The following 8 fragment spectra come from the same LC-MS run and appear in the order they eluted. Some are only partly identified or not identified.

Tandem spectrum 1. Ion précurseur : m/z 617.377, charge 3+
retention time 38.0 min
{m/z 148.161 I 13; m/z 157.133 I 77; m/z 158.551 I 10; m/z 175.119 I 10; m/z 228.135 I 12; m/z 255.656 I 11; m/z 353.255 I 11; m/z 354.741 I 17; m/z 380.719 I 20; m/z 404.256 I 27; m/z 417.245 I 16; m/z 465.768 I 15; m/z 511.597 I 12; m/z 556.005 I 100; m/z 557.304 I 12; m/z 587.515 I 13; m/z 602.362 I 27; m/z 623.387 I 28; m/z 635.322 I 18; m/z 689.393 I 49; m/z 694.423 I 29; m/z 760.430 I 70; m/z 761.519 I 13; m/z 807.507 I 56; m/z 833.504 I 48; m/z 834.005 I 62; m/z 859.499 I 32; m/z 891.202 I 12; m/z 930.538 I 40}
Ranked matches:
1. AIPGIKNIIAVASGKGGVGK (confidence 90%)
Modified residues: none
Bonds covered: 9 of 19
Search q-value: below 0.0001
Assignments: 556.005 (y18+++), 157.133 (a2+), 760.430 (y9+), 834.005 (y18++ M+1), 807.507 (b8+), 689.393 (y8+), 833.504 (y18++), 930.538 (y11+), 859.499 (y10+), 694.423 (b7+), 623.387 (internal PGIKNI), 602.362 (y7+), 404.256 (b8++), 380.719 (y9++), 417.245 (y5+), 465.768 (y11++), 228.135 (internal NI)

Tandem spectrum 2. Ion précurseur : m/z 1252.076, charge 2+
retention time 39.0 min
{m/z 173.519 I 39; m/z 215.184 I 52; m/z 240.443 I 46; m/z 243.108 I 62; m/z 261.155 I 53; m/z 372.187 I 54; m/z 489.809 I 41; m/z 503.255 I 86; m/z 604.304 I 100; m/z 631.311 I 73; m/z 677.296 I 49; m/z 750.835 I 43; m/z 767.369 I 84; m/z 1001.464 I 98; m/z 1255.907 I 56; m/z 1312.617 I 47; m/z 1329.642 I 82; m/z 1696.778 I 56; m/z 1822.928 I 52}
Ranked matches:
1. VGM[+15.9949]DYLINDHNTLSFYTNQNK (confidence 90%)
Modified residues: oxidation on M3
Bonds covered: 6 of 20
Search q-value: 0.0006
Assignments: 604.304 (y5+), 1001.464 (y8+), 503.255 (y4+), 767.369 (y6+), 1329.642 (y11+), 631.311 (b6-CH4SO+), 243.108 (internal NQ), 372.187 (y3-NH3+), 261.155 (y2+), 677.296 (b6-H2O+), 1312.617 (y11-NH3+)

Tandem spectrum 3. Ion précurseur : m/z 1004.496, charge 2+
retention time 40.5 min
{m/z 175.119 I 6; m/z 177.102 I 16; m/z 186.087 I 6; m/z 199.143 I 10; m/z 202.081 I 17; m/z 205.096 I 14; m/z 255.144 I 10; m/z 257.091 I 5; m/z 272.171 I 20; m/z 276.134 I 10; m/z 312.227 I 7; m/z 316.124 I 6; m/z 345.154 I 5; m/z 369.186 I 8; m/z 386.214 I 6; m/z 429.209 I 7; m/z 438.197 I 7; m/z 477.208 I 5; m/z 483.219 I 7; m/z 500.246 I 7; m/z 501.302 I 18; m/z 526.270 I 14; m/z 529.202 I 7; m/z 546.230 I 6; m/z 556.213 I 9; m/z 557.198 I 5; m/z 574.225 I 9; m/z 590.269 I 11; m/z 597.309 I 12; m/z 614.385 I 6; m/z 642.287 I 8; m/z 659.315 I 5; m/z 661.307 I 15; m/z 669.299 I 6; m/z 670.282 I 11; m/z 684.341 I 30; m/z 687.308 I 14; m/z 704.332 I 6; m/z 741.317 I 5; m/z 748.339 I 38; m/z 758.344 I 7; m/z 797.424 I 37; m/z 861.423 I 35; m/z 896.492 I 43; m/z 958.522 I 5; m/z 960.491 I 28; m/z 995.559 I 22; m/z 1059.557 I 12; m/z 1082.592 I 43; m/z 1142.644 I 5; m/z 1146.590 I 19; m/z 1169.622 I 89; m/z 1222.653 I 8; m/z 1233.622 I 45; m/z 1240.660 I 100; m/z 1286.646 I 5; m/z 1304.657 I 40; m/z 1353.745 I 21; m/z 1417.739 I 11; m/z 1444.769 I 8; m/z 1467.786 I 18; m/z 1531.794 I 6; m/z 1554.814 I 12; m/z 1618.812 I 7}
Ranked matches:
1. GFANSNLASSVVLSAGM[+15.9949]NPR (confidence 99%)
Modified residues: oxidation on M17
Bonds covered: 17 of 19
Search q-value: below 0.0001
Assignments: 1240.660 (y13-CH4SO+), 1169.622 (y12-CH4SO+), 1233.622 (y12+), 1082.592 (y11-CH4SO+), 896.492 (y9-CH4SO+), 1304.657 (y13+), 748.339 (y7+), 797.424 (y8-CH4SO+), 861.423 (y8+), 684.341 (y7-CH4SO+), 960.491 (y9+), 995.559 (y10-CH4SO+), 1353.745 (y14-CH4SO+), 272.171 (y2+), 1146.590 (y11+), 1467.786 (y15-CH4SO+), 177.102 (a2+), 661.307 (y6+), 526.270 (y5-CH4SO+), 687.308 (b7-NH3+), 205.096 (b2+), 597.309 (y6-CH4SO+), 1059.557 (y10+), 1554.814 (y16-CH4SO+), 590.269 (y5+), 1417.739 (y14+), 276.134 (b3+), 255.144 (y2-NH3+), 574.225 (b6-NH3+), 369.186 (y3-NH3+), 312.227 (internal VVL), 429.209 (internal NSNL), 758.344 (b8-NH3+), 1618.812 (y16+), 175.119 (y1+), 1531.794 (y15+), 316.124 (internal NSN), 704.332 (b7+), 386.214 (y3+), 1286.646 (y13-H2O+), 477.208 (b5+)

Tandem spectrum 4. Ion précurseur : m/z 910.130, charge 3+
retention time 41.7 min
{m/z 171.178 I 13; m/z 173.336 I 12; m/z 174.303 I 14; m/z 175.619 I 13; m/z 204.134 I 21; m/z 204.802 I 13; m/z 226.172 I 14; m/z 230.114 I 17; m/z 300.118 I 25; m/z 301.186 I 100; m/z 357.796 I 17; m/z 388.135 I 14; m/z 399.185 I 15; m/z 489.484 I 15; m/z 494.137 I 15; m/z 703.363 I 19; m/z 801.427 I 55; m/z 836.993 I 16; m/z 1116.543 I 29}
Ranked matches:
1. KM[+15.9949]ANAGLVPSDVTQAIAEQSLESAPGK (confidence 60%)
Assignments: 301.186 (y3+), 801.427 (b8+), 1116.543 (y11+), 300.118 (internal PSD), 204.134 (y2+), 230.114 (internal TQ), 399.185 (internal VPSD)

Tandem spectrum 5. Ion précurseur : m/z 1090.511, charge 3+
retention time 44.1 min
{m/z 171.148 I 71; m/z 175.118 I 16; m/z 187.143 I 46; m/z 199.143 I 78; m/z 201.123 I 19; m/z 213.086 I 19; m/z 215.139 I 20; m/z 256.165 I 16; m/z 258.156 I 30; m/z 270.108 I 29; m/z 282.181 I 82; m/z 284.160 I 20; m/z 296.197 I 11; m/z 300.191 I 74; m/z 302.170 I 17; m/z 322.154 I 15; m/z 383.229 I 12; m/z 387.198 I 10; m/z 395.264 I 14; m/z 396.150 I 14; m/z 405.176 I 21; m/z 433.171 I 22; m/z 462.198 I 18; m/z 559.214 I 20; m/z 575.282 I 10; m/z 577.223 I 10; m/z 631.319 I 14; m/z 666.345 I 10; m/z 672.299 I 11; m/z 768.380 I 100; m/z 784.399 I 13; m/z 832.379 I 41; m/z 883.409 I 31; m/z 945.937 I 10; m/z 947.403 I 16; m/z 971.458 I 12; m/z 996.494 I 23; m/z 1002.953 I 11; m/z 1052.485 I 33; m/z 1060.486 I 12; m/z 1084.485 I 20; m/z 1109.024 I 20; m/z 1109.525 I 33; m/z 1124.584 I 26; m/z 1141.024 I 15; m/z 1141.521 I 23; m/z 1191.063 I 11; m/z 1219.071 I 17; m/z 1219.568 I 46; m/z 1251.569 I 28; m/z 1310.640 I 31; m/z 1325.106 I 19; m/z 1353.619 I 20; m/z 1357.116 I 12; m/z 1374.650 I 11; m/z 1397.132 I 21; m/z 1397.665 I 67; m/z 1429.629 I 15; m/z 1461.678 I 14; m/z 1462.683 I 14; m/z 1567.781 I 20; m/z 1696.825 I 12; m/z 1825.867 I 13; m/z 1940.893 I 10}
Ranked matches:
1. VVTLSGPDGYIYDEEGISGEKIDHMLEM[+15.9949]R (confidence 85%)
2. VVTLSGPDGYIYDEEGISGEKIDHM[+15.9949]LEMR (confidence 10%)
The peaks do not settle the modification site.
Modified residues: oxidation on M28
Bonds covered: 14 of 28
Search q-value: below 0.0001
Assignments (top candidate): 768.380 (y6-CH4SO+), 282.181 (b3-H2O+), 199.143 (b2+), 300.191 (b3+), 171.148 (a2+), 1219.568 (b23++), 832.379 (y6+), 1052.485 (y18-CH4SO++), 1109.525 (y19-CH4SO++ M+1), 883.409 (y7-CH4SO+), 1310.640 (y11-CH4SO+), 258.156 (y2-CH4SO+), 270.108 (internal GPD), 1124.584 (y9-CH4SO+), 1141.521 (y19++ M+1), 996.494 (y8-CH4SO+), 433.171 (internal PDGY), 1567.781 (y14-CH4SO+), 1109.024 (y19-CH4SO++), 1353.619 (b25++), 1084.485 (y18++), 284.160 (internal TLS-H2O), 1325.106 (y23-CH4SO++), 302.170 (internal TLS), 175.118 (y1+), 947.403 (y7+), 1141.024 (y19++), 322.154 (y2+), 1462.683 (y12+ M+1), 631.319 (y5-CH4SO+), 395.264 (b4-H2O+), 1461.678 (y12+), 1825.867 (y16-CH4SO+), 1060.486 (y8+), 1696.825 (y15-CH4SO+), 1357.116 (y23++), 1374.650 (y11+), 1002.953 (y17++), 387.198 (y3-CH4SO+), 1940.893 (y17-CH4SO+)

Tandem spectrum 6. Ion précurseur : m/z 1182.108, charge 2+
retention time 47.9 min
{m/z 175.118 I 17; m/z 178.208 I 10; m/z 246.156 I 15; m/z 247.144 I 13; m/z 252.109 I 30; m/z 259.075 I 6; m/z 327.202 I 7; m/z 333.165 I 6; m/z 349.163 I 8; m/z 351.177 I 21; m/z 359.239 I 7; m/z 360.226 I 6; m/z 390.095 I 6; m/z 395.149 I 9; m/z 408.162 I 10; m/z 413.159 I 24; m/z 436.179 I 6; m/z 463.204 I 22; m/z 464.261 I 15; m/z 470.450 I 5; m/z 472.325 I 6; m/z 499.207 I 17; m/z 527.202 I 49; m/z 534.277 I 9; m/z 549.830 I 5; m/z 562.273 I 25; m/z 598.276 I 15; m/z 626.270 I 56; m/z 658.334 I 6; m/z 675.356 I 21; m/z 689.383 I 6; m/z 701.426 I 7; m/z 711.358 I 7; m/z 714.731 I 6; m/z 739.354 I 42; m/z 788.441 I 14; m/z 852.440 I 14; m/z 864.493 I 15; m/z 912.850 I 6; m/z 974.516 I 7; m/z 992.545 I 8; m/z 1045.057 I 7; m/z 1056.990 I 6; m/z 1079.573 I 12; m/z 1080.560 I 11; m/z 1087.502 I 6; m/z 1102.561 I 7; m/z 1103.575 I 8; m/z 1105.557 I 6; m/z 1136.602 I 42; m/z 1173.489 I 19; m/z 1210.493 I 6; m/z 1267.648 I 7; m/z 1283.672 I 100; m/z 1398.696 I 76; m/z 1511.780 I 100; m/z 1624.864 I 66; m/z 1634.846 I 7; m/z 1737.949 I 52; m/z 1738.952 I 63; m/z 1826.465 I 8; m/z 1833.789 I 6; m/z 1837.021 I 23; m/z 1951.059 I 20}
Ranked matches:
1. M[+15.9949]QHNVLILDFGSQYTQLIAR (confidence 99%)
Modified residues: oxidation on M1
Bonds covered: 16 of 19
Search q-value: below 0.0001
Assignments: 1511.780 (y13+), 1283.672 (y11+), 1398.696 (y12+), 1624.864 (y14+), 1738.952 (y15+ M+1), 626.270 (b5+), 1737.949 (y15+), 527.202 (b4+), 1136.602 (y10+), 739.354 (b6+), 252.109 (internal HN), 562.273 (b5-CH4SO+), 413.159 (b3+), 1837.021 (y16+), 463.204 (b4-CH4SO+), 351.177 (internal HNV), 675.356 (b6-CH4SO+), 1951.059 (y17+), 499.207 (a4+), 175.118 (y1+), 598.276 (a5+), 864.493 (y7+), 464.261 (internal HNVL), 246.156 (y2+), 788.441 (b7-CH4SO+), 852.440 (b7+), 1079.573 (y9+), 395.149 (b3-H2O+), 992.545 (y8+), 349.163 (b3-CH4SO+), 711.358 (a6+), 701.426 (y6+), 327.202 (internal NVL), 359.239 (y3+), 436.179 (internal GSQY), 472.325 (y4+), 259.075 (b2-NH3+)

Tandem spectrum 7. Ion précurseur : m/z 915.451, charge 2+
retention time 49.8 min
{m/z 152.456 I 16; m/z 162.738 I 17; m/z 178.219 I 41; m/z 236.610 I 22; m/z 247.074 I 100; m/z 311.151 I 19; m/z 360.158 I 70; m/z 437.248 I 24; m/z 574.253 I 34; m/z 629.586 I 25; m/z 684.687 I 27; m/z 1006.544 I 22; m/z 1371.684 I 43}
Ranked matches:
1. MDLVDYSEEVFNKIK (confidence 90%)
Modified residues: none
Bonds covered: 4 of 14
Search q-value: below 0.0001
Assignments: 247.074 (b2+), 360.158 (b3+), 1371.684 (y11+), 574.253 (b5+)

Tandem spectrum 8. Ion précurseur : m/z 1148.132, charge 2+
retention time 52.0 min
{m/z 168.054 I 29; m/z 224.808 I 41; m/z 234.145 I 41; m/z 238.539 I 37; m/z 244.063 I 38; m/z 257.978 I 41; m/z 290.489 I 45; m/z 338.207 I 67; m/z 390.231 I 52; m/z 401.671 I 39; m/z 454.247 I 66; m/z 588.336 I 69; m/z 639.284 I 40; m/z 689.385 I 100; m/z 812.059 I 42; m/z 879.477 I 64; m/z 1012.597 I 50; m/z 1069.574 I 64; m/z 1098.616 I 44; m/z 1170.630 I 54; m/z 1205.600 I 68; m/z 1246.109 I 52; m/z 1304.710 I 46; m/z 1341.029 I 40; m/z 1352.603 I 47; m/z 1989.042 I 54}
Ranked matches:
1. [-17.0265]-QLIISPPMKYEPLITPTGVSK (confidence 90%)
Modified residues: cyclisation to pyroglutamate on the N-terminus
Bonds covered: 8 of 20
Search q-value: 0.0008
Assignments: 689.385 (y7+), 588.336 (y6+), 338.207 (b3+), 454.247 (internal PPMK), 879.477 (y16++), 390.231 (y4+), 1012.597 (y10+), 1304.710 (y12+), 234.145 (y2+)

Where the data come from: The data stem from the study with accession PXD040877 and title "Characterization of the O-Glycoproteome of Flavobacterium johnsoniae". Species: Flavobacterium johnsoniae UW101. Sample details: strain: UW101; extract: SDS-PAGE gel bands, trypsin digest. Proteins were cut into peptides with trypsin. Instrument = Orbitrap Fusion Lumos.